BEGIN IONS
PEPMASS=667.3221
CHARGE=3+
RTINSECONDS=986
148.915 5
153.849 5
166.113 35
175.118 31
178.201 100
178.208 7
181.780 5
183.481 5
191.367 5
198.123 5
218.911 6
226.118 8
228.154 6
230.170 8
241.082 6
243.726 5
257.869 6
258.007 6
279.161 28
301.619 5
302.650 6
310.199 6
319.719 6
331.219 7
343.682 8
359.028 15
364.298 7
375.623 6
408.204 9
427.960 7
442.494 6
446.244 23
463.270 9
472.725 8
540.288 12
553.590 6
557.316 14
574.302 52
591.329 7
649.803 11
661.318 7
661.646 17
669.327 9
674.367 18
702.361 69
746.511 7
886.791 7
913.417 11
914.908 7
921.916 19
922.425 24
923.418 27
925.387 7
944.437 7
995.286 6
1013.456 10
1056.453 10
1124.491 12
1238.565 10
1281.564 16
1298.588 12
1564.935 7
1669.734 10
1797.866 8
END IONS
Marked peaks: y2++ = 166.113, y1 = 175.118, internal-QP-CO = 198.123, internal-QP = 226.118, tag ion = 230.170, y4++ = 279.161, y2 = 331.219, y5++ = 343.682, y6++ = 408.204, b2 = 446.244, y7++ = 472.725, y4-NH3 = 540.288, y4 = 557.316, b3 = 574.302, y10++ = 649.803, p-H2O+++ = 661.318, p-NH3+++ = 661.646, y5-NH3 = 669.327, a4 = 674.367, b4 = 702.361, b13++ = 913.417, y7 = 944.437, y8-NH3 = 1056.453, y10-NH3 = 1281.564, y10 = 1298.588, b12 = 1669.734
Top hit: [TMT6plex]-SEQQPQEEEEPERR (firm)
Precursor mass error: -0.0 ppm
Intensity explained: 53%
Cleavages seen: 9 of 13
Source protein: RalA-binding protein 1 (Ralbp1, Q62172)

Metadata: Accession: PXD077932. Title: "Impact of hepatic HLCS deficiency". Organism(s): Mus musculus. Recorded for this sample: run type: fraction series; material: liver; genotype: Hlcs floxed; time: 24 h fasted; tmt mix: eGFP-injected control and iCre-injected Hlcs liver knockout; fraction: 3. The protease here was trypsin. How were the spectra acquired? On Orbitrap Fusion Lumos, using HCD.